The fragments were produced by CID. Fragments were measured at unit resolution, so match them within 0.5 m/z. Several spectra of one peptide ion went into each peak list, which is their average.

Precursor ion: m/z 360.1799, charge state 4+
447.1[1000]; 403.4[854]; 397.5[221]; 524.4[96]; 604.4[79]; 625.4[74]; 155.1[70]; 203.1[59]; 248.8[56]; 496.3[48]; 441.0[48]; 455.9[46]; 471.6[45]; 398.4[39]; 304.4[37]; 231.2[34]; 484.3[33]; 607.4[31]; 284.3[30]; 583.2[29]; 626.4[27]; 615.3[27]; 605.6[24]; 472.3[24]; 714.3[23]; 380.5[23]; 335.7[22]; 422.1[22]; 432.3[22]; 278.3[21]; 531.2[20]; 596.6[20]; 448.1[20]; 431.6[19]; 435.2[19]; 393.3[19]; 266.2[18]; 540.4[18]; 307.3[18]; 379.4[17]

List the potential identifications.
- VMC(+57.02)HDAVEVLHK, probability 0.99

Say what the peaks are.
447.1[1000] y11+++; 403.4[854] y10+++; 397.5[221] y3+ or y10-H2O+++; 524.4[96] y9++; 604.4[79] y10++; 625.4[74] y5+; 155.1[70] unknown; 203.1[59] a2+; 248.8[56] unknown; 496.3[48] y4+; 441.0[48] unknown; 455.9[46] y8++; 471.6[45] unknown; 398.4[39] unknown; 304.4[37] unknown; 231.2[34] b2+; 484.3[33] unknown; 607.4[31] y5-H2O+; 284.3[30] y2+; 583.2[29] unknown; 626.4[27] y5+ 13C; 615.3[27] unknown; 605.6[24] unknown; 472.3[24] unknown; 714.3[23] b6+; 380.5[23] unknown; 335.7[22] unknown; 422.1[22] unknown; 432.3[22] unknown; 278.3[21] unknown; 531.2[20] unknown; 596.6[20] unknown; 448.1[20] unknown; 431.6[19] unknown; 435.2[19] unknown; 393.3[19] unknown; 266.2[18] unknown; 540.4[18] unknown; 307.3[18] unknown; 379.4[17] unknown

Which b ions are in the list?
b2 and b6.